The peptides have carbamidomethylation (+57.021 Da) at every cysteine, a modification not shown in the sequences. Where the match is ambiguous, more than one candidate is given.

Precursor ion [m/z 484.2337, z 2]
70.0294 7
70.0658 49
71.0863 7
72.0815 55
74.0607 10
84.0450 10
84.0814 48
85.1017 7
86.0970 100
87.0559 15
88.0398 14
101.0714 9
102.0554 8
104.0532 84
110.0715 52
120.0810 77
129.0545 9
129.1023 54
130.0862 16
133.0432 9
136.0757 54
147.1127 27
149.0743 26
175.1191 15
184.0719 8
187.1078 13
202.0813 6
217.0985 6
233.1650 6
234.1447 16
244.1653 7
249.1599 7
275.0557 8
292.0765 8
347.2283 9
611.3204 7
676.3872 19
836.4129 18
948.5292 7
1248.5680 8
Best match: MCDTLLSK
Estimated probability: 0.99
Mods: only the fixed ones | Calculated monoisotopic mass: 966.4514 Da | Backbone bonds with an ion: 5 of 7 | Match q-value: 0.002 | Neutral mass: 966.453 Da | Cleavage: one end was not made by the enzyme | Order taken from the database: D3-L5
Fragment annotation: immonium L/I 86.0970, immonium M 104.0532, y1-H2O 129.1023, immonium K-NH3 84.0814, y1 147.1127, y6 676.3872, y7 836.4129, y2 234.1447, y1-NH3 130.0862, immonium D 88.0398, immonium T 74.0607, immonium C(cam) 133.0432, y3 347.2283, b2 292.0765

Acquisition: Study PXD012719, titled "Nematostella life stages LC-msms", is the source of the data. Organism of origin: Nematostella vectensis. Eggs dejellied with cysteine; lysis in 8 M urea/ammonium bicarbonate, DTT/iodoacetamide, trypsin digestion, C18 StageTip desalting; nanoUHPLC 180-min gradient on 50 cm PepMap C18, Q Exactive Plus, data-dependent top-15 HCD. The peptides result from digestion with trypsin. Charge deconvolution was applied to those fragments whose charge was readable.